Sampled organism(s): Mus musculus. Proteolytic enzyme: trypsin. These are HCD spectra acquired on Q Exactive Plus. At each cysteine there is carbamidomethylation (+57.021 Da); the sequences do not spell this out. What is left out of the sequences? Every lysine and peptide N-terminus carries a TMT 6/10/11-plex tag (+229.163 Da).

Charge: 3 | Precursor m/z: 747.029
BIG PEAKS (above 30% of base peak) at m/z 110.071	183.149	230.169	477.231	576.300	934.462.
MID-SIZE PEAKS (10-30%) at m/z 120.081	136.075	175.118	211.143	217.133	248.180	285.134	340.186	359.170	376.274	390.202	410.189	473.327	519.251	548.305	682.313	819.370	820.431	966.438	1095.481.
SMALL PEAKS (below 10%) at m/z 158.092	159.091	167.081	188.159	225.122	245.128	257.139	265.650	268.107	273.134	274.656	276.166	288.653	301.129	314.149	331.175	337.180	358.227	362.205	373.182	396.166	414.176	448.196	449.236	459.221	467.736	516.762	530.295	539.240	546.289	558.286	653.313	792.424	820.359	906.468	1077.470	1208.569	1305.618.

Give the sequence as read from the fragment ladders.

Converting the precursor at m/z 747.029 (3+) to neutral mass gives 2238.065 Da.

For the y series, read from the C-terminus and start from water plus a proton (19.018):
y1 175.118: +156.100 = R
y2 276.166: +101.048 = T
y4 519.251: +243.085 = a gap that may be D + Q, or E + N, or G + W (this step gives no order)
y5 682.313: +163.062 = Y
y6 819.370: +137.057 = H
y7 966.438: +147.068 = F
y8 1095.481: +129.043 = E
y9 1208.569: +113.088 = L/I
y10 1305.618: +97.049 = P
Final y -> MH+: 933.45 = a gap, left open

b ions read from the N-terminal end; the starting point is a proton (1.007):
b1 390.202: +389.195 = C(+57.02) with the terminal +229.16
b2 477.231: +87.029 = S
b3 576.300: +99.069 = V
b(n) 934.462: +358.162 = a gap, left open

These singly charged ions give only part of the sequence: CSV[358.162]PLEFHY[243.085]TR. L stands for leucine or isoleucine, which have the same mass.

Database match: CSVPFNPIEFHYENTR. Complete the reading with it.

The gap of 358.162 is PFN, calculated 358.164.
The gap of 243.085 is EN, calculated 243.086.
Peptide mass: 2238.073 Da (calculated).

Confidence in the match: high
Peak annotations: 576.30 b3 | 110.07 imm(H) | 477.23 b2 | 230.17 cleaved tag | 934.46 b6 | 183.15 internal-PI-CO | 359.17 internal-PFN | 682.31 y5 | 1095.48 y8 | 548.31 a3 | 175.12 y1 | 390.20 b1 | 966.44 y7 | 819.37 y6 | 120.08 imm(F) | 136.08 imm(Y) | 211.14 internal-PI | 217.13 internal-PF-CO | 340.19 internal-PIE | 410.19 y6^2 | 285.13 internal-FH | 519.25 y4 | 245.13 internal-PF | 1305.62 y10 | 558.29 b3-H2O | 301.13 internal-HY | 414.18 internal-EFH | 459.22 b2-H2O | 396.17 internal-EFH-H2O | 449.24 a2 | 1077.47 y8-H2O | 158.09 y1-NH3 | 273.13 internal-HY-CO | 362.21 a1 | 1208.57 y9 | 373.18 y3-NH3 | 448.20 internal-FHY | 257.14 internal-FH-CO | 653.31 y10^2 | 906.47 a6 | 539.24 y8-H2O^2 | 276.17 y2